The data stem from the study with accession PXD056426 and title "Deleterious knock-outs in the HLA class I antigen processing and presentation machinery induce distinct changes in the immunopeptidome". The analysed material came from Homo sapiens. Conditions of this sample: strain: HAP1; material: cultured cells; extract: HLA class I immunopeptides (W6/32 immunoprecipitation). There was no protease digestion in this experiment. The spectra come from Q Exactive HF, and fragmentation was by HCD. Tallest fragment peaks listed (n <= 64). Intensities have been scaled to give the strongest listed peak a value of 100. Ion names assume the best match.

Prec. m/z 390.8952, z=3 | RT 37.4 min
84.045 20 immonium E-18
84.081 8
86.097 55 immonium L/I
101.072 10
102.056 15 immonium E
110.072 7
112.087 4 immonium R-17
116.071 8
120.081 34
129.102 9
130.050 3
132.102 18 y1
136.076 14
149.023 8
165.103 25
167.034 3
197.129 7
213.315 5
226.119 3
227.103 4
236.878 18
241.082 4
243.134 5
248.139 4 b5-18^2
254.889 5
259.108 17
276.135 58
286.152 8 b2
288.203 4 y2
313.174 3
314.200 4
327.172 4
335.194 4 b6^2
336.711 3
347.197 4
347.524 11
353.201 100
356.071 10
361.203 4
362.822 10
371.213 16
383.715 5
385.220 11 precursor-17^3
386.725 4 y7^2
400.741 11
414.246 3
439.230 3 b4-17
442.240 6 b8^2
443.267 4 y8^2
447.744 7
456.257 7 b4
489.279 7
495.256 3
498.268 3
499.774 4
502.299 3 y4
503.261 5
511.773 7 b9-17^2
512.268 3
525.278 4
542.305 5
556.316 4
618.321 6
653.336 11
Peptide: RELGGRVDRL, 99%
Molecular formula: C48H87N19O15
Intensity explained: 26%
Cleavages seen: 6 of 9
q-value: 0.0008
Protein match: BLOC-1-related complex subunit 6 (BORCS6, Q96GS4)
Protein's organism: Homo sapiens
Observed mass: 1169.664 Da